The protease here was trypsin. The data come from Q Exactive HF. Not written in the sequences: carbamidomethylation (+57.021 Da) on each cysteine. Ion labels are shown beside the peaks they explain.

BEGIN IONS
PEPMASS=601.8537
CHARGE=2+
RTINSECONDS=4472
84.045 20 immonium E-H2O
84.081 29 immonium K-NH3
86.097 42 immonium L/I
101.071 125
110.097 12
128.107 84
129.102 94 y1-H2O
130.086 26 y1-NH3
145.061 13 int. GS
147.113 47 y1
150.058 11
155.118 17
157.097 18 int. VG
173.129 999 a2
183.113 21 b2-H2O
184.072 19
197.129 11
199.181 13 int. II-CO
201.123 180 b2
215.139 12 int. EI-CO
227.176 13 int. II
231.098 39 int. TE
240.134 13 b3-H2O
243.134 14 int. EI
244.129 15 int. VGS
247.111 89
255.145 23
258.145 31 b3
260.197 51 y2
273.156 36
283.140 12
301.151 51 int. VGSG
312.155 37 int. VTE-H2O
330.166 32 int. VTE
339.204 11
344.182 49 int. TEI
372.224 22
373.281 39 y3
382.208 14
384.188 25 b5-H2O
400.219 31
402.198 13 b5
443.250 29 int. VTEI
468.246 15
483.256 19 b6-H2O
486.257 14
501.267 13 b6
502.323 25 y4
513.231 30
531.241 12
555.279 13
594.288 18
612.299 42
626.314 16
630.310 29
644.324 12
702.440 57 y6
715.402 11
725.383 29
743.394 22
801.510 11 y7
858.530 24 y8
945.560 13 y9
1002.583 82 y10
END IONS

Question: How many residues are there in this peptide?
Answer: The peptide is 12 residues long.

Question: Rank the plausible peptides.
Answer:
1. TVGSGVVTEIIK | almost certain

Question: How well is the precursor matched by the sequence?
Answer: Theoretical m/z = 601.8532, thus error = +0.9 ppm.